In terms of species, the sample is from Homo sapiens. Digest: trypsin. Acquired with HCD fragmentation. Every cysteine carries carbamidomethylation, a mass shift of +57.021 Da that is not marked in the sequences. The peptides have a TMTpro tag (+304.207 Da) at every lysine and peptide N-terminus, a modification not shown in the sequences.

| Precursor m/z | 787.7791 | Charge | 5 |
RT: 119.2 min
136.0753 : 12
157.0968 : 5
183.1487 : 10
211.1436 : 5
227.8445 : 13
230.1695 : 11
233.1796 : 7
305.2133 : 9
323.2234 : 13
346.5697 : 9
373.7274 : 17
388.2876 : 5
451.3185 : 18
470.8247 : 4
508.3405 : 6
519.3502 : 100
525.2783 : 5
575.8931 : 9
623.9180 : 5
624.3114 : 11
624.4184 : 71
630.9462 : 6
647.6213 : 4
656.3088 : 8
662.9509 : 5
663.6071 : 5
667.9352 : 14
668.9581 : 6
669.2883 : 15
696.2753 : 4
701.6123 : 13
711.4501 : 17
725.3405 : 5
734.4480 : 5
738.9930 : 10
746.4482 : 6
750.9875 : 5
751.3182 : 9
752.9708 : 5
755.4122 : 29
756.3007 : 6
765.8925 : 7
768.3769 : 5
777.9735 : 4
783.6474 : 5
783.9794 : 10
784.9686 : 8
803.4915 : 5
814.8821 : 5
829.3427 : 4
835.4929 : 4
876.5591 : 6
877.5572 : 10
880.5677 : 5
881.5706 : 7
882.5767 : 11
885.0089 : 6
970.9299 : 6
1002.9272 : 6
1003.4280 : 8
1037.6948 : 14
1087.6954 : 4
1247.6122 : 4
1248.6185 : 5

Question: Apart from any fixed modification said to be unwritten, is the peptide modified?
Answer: Yes. Modification list: oxidation on M8, phosphorylation on S11 and oxidation on M18.

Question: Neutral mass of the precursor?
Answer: 3933.859 Da, calculated as (m/z − 1.00728) × 5.

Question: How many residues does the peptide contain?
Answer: A total of 26 residues.

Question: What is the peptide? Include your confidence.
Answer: GRLDSSEM(ox)DHS(ph)ENEDYTM(ox)SSPLPGKK (very likely)

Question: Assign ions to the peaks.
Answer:
* 136.0753 = imm. Y
* 183.1487 = internal PL-CO
* 211.1436 = internal PL
* 305.2133 = whole tag
* 346.5697 = y_4 3+
* 373.7274 = b_4 2+
* 451.3185 = y_1
* 470.8247 = y_3 2+
* 519.3502 = y_4 2+
* 525.2783 = b_7 2+
* 575.8931 = y_5 2+
* 624.4184 = y_6 2+
* 656.3088 = b_9 2+
* 667.9352 = y_7 2+
* 701.6123 = b_15 3+
* 711.4501 = y_8 2+
* 746.4482 = b_4
* 752.9708 = y_9-CH4SO 2+
* 784.9686 = y_9 2+
* 803.4915 = y_10-CH4SO 2+
* 835.4929 = y_10 2+
* 1002.9272 = b_15-H3PO4 2+
* 1003.4280 = b_15-H3PO4 2+ isotope
* 1037.6948 = y_4
* 1247.6122 = b_9-CH4SO
* 1248.6185 = b_9-CH4SO isotope

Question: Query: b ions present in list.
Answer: b4, b7, b9 and b15.